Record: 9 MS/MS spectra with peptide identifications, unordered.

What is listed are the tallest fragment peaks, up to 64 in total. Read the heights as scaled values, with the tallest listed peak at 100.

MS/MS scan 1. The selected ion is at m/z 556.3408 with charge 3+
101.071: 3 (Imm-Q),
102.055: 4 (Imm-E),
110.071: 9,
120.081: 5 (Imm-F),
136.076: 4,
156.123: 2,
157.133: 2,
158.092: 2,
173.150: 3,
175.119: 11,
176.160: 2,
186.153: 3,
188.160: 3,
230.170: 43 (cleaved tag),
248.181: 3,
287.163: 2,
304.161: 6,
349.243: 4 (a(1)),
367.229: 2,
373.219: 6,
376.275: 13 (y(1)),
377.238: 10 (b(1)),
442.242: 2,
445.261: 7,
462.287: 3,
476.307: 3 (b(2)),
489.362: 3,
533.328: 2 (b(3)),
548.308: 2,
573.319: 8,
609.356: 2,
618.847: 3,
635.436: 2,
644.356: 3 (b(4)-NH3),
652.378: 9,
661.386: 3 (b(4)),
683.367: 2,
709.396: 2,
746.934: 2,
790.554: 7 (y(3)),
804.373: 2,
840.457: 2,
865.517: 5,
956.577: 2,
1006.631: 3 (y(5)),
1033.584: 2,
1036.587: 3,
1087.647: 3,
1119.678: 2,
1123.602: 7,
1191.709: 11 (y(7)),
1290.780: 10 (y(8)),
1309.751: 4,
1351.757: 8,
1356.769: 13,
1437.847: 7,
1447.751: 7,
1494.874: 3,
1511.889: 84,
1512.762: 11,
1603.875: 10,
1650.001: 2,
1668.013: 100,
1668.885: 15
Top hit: (tmt)-FVGQSEGK(tmt)K(tmt) 0.90
Theoretical neutral mass: 1666.0022 Da

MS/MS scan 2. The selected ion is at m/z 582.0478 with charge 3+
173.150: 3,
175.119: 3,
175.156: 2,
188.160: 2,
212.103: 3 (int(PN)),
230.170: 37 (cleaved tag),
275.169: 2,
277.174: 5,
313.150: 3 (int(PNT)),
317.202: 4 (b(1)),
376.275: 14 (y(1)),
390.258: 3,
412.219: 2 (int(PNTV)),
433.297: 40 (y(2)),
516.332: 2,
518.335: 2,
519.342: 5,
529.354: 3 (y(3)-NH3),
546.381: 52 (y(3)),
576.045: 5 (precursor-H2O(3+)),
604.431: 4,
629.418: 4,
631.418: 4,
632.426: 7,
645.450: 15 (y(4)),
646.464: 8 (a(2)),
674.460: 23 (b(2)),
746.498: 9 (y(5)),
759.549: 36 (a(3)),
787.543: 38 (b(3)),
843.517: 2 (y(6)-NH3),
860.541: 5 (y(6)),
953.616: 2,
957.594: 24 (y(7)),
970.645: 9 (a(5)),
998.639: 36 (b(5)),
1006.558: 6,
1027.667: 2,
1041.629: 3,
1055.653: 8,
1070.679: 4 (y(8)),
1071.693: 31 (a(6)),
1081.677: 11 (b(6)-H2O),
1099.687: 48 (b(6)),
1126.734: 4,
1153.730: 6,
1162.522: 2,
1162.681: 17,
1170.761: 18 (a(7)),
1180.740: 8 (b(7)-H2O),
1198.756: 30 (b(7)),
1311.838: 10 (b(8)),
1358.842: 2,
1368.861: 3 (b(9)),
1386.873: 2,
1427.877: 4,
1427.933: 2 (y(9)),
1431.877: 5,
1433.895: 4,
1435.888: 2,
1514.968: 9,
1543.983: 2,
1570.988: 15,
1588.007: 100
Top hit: (tmt)-SK(tmt)LPNTVLGK(tmt) 0.99
Theoretical neutral mass: 1743.1227 Da

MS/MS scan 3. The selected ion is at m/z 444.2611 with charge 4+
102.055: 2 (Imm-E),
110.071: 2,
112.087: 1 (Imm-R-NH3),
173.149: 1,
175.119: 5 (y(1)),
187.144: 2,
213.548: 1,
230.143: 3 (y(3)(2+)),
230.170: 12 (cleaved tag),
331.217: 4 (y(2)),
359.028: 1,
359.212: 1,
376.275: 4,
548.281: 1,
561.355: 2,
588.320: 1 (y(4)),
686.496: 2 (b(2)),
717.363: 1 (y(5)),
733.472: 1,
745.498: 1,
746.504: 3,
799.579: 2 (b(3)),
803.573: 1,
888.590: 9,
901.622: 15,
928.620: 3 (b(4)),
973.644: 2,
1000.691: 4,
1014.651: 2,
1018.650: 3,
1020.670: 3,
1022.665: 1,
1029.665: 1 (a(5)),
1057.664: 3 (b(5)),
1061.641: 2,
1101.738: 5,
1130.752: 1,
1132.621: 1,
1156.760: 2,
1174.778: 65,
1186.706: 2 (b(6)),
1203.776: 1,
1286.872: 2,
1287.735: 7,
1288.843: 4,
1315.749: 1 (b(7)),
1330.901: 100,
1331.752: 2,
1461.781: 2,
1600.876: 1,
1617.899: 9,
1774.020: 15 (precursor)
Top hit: (tmt)-K(tmt)VLEEEEQRR 0.90
Theoretical neutral mass: 1773.0150 Da

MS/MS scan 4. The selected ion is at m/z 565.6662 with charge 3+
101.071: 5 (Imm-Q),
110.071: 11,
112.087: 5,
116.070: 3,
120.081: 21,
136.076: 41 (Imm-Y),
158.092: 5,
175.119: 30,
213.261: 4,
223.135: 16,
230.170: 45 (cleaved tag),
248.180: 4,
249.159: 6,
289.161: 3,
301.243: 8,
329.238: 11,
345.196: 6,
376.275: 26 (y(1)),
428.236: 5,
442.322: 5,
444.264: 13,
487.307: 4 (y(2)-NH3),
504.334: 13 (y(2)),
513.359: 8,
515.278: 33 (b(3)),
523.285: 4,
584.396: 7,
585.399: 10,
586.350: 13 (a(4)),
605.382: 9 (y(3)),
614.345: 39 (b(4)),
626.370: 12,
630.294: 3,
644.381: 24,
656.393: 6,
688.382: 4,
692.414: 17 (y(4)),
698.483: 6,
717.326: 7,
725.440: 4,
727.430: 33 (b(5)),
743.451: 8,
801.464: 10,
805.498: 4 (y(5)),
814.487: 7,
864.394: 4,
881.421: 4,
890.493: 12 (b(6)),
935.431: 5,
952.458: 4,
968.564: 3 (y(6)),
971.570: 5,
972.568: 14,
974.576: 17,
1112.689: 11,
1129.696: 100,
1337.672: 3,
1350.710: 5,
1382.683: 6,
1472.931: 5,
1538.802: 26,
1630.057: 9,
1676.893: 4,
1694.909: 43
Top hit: (tmt)-GNNVLYISTQK(tmt) 0.99
Theoretical neutral mass: 1693.9769 Da

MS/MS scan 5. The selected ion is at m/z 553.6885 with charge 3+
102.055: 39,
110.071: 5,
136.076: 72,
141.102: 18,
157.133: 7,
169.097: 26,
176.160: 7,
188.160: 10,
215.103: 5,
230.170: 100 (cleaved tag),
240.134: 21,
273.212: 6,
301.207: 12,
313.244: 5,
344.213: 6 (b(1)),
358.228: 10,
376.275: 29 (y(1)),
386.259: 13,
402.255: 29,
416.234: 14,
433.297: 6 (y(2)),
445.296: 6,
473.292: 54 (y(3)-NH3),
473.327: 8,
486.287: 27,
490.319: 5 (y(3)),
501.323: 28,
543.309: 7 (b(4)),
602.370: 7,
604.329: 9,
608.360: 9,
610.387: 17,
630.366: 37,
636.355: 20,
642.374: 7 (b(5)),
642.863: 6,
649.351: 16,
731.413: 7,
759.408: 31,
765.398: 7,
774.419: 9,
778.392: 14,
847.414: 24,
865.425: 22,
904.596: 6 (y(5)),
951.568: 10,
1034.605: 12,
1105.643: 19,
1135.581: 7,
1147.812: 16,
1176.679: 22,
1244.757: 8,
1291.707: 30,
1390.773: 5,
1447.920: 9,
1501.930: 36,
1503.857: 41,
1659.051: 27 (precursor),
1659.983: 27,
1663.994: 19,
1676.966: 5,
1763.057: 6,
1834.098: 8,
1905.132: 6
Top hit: (tmt)-NAGAVIGK(tmt)GGK(tmt) 0.85; alternatively anything else 0.15
Theoretical neutral mass: 1658.0448 Da

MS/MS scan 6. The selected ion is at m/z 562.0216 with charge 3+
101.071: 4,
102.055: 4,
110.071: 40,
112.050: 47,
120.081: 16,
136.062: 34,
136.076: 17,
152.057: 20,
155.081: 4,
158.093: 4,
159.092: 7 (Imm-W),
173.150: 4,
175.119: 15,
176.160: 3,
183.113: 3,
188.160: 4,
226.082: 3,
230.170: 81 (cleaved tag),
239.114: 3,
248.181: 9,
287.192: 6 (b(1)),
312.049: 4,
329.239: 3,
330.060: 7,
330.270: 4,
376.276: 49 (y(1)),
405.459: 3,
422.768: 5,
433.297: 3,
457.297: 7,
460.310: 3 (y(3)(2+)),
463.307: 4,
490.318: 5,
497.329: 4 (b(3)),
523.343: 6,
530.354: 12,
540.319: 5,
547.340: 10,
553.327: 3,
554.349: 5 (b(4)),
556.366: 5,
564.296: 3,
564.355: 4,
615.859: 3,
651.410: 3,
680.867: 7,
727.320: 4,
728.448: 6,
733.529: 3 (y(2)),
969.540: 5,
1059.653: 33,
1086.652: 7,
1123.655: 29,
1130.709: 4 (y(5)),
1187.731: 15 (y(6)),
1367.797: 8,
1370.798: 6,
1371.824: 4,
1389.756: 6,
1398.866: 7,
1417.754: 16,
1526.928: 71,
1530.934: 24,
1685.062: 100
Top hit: (tmt)-GPLGPNWK(tmt)K(tmt) 0.90
Theoretical neutral mass: 1683.0440 Da

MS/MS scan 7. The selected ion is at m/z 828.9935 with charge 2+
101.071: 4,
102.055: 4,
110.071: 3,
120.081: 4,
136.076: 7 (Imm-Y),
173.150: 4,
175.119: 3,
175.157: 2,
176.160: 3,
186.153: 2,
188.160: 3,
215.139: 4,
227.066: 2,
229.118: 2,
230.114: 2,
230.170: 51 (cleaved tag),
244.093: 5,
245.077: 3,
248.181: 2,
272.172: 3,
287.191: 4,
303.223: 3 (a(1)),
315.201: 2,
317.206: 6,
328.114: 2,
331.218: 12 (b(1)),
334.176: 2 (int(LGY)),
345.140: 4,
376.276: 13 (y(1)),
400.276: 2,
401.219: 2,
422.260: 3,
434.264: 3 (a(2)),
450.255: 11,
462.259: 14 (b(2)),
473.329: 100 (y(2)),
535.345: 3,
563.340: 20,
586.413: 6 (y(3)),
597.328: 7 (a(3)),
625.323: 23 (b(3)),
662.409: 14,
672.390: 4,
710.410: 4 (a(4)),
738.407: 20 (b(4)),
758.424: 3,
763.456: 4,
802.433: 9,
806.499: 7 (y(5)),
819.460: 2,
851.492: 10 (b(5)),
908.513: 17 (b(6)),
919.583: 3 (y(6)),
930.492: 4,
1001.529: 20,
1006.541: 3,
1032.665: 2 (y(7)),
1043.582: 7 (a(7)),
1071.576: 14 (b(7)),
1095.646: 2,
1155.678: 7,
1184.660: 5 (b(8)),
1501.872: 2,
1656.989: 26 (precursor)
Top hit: (tmt)-TMYLLGYIPK(tmt) 0.99
Theoretical neutral mass: 1655.9726 Da

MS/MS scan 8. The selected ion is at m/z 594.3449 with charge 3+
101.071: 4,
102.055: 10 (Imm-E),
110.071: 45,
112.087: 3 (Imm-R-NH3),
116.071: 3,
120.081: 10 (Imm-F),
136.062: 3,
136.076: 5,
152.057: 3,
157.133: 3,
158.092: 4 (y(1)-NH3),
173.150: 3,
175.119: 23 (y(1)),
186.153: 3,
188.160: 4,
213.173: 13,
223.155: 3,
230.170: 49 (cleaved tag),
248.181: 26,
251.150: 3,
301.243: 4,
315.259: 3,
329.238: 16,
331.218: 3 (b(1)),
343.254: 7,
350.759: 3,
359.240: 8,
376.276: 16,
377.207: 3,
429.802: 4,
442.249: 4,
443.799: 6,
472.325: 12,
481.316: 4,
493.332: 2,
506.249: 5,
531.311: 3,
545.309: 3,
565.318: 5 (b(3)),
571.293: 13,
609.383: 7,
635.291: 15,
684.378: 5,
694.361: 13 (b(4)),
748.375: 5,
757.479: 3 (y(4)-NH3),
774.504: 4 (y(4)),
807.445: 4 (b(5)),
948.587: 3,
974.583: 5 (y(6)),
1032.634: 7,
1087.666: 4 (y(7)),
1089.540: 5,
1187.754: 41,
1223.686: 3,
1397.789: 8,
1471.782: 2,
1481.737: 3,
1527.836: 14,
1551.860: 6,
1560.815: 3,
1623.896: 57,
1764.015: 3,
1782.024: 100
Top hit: (tmt)-TSFEIAELK(tmt)ER 0.90
Theoretical neutral mass: 1780.0136 Da

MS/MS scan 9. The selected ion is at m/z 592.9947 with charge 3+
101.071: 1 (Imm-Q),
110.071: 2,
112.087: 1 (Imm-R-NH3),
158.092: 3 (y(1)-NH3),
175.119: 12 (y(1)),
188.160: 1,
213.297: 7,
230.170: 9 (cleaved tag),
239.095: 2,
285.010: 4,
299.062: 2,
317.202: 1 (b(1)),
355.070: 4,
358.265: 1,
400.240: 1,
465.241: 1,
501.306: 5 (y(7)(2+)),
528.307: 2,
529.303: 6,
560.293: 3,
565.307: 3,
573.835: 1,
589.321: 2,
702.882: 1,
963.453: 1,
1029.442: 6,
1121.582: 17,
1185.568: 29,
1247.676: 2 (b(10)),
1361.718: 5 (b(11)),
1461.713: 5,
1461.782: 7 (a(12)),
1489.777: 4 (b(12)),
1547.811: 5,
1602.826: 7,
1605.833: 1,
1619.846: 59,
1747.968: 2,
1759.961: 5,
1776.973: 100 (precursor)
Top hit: (tmt)-SGSGNSGK(tmt)GGNQLR 0.90
Theoretical neutral mass: 1775.9644 Da

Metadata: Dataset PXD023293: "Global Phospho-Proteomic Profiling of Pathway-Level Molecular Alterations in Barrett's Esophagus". The material is from Homo sapiens. The digest was prepared with trypsin. Instrument for these spectra: Q Exactive HF-X. Charge deconvolution was applied to those fragments whose charge was readable.